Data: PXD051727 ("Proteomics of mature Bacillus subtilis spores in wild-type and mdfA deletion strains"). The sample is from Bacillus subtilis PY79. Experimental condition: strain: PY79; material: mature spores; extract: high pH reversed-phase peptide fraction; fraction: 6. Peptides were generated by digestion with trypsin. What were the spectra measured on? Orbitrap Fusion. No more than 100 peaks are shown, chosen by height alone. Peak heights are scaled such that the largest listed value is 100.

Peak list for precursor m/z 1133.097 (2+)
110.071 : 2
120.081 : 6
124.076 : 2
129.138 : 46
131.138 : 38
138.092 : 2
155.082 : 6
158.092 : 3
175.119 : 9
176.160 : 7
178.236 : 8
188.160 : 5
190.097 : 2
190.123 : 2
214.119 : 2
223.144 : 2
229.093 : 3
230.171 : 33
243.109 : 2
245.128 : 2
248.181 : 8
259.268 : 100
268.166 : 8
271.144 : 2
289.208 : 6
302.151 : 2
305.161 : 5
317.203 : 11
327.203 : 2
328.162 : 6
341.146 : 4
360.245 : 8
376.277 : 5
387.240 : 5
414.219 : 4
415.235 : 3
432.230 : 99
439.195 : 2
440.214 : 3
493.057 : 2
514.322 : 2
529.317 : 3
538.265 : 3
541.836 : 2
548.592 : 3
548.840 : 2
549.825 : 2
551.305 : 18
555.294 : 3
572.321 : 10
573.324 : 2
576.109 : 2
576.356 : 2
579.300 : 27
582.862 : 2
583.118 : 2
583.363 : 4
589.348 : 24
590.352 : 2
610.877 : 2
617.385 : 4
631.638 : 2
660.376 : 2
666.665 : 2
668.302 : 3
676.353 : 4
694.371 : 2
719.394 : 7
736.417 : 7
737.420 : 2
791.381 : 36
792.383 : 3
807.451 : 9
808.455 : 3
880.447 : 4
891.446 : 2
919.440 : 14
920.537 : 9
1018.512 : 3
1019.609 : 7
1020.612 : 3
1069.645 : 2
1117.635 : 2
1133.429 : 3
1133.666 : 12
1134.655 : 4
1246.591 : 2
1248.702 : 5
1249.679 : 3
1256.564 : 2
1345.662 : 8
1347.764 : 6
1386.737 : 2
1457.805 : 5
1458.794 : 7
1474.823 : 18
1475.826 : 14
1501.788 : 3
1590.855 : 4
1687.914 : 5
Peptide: (tmt)-SDFPN(deam)QVNNVLAFPGIFR
Probability correct: 99%
Alternative assignments: n/a
PTMs: a TMT 6/10/11-plex tag on the N-terminus and deamidation on N5
Share of listed intensity explained: 66%
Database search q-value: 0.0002
Protein: Bifunctional malic/malolactic enzyme (ytsJ, O34962)
Residues: 309-326
Measured neutral mass: 2264.179 Da
Stretches of unproven order: P14-F17
Ions assigned: 120.081 is imm F, 129.138 is reporter ion, 131.138 is reporter ion, 155.082 is int(PG), 158.092 is y1-17, 175.119 is y1, 214.119 is int(VN), 229.093 is int(NN), 230.171 is tag ion, 245.128 is int(FP), 268.166 is int(PGI), 289.208 is a1, 302.151 is int(FPG), 305.161 is y2-17, 317.203 is b1, 327.203 is int(NVL), 328.162 is int(VNN), 341.146 is int(PN(deam)Q), 414.219 is b2-18, 415.235 is int(FPGI), 432.230 is b2, 440.214 is int(PN(deam)QV), 551.305 is a3, 572.321 is y5-17, 573.324 is y5-17 iso1, 579.300 is b3, 589.348 is y5, 590.352 is y5 iso1, 668.302 is int(PN(deam)QVNN), 676.353 is b4, 719.394 is y6-17, 736.417 is y6, 737.420 is y6 iso1, 791.381 is b5, 792.383 is b5 iso1, 807.451 is y7, 808.455 is y7 iso1, 891.446 is a6, 919.440 is b6, 920.537 is y8, 1018.512 is b7, 1019.609 is y9, 1020.612 is y9 iso1, 1246.591 is b9, 1345.662 is b10, 1457.805 is y13-17, 1474.823 is y13, 1475.826 is y13 iso1